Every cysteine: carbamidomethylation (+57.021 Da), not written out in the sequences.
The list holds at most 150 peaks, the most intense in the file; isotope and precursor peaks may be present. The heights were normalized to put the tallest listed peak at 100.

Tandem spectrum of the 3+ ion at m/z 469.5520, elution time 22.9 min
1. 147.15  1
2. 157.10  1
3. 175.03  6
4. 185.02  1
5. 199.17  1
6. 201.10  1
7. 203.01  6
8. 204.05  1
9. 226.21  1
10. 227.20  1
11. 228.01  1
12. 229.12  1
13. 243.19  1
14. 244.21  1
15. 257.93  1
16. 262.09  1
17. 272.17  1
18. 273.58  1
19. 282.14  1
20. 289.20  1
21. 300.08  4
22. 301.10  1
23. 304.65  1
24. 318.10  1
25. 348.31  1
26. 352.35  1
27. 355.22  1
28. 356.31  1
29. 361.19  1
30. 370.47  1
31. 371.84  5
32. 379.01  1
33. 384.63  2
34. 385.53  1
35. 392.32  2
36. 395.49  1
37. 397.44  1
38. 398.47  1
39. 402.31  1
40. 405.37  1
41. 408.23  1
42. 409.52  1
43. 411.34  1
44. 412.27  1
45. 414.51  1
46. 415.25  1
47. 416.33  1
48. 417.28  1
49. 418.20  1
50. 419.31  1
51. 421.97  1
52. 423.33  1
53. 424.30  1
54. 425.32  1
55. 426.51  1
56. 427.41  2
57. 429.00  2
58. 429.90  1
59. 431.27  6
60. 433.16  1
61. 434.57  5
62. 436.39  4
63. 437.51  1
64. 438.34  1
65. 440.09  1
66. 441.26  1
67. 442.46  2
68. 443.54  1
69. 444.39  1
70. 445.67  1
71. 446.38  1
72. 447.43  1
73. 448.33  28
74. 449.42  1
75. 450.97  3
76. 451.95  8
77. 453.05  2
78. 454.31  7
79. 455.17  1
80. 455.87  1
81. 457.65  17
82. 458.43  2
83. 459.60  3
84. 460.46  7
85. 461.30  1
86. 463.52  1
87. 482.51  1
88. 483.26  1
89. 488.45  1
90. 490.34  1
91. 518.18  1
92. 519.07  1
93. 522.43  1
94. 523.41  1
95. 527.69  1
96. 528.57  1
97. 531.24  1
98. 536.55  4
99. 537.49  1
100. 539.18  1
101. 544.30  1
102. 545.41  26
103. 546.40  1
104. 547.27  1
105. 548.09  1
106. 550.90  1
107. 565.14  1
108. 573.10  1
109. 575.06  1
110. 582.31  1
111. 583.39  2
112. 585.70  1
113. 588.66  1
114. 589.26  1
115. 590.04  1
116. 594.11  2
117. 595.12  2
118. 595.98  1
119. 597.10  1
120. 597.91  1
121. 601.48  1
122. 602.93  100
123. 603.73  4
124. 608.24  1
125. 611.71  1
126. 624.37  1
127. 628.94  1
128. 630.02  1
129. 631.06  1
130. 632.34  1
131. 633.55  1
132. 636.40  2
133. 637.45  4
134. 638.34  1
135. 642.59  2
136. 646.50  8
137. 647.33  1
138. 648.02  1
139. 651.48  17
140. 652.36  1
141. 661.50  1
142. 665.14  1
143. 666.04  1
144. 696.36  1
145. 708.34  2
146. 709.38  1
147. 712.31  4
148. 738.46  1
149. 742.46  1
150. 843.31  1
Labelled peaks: 371.84 is y7++, 436.39 is y8++ +E, 545.41 is y9++ +W(+31.99), 602.93 is y10++ +D, 646.50 is y11++ +S, 203.01 is b2 +DS, 300.08 is b3-H2O, 175.03 is a2
Interpretation: DSDW(+31.99)EPVKEAAK
Assignment confidence: 90%
Alternative assignments: -
Elemental formula: C60H91N15O24
Mass error: -1.4 ppm
Matched intensity: 41%
Backbone bonds with an ion: 5 of 11
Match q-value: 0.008
Source protein: Type 1 encapsulin shell protein (enc, I6WZG6)
Position in protein: 98-109
Neutral mass: 1405.634 Da
Stretches of unproven order: P6-K12

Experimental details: Organism(s): Mycobacterium tuberculosis variant bovis BCG. The sample: strain: BCG; material: membrane vesicles; extract: SDS-PAGE in-gel tryptic digest. Digestion enzyme: trypsin. Instrument used: LTQ Orbitrap Velos Pro. Fragment masses are of low resolution, good to about 0.5 m/z.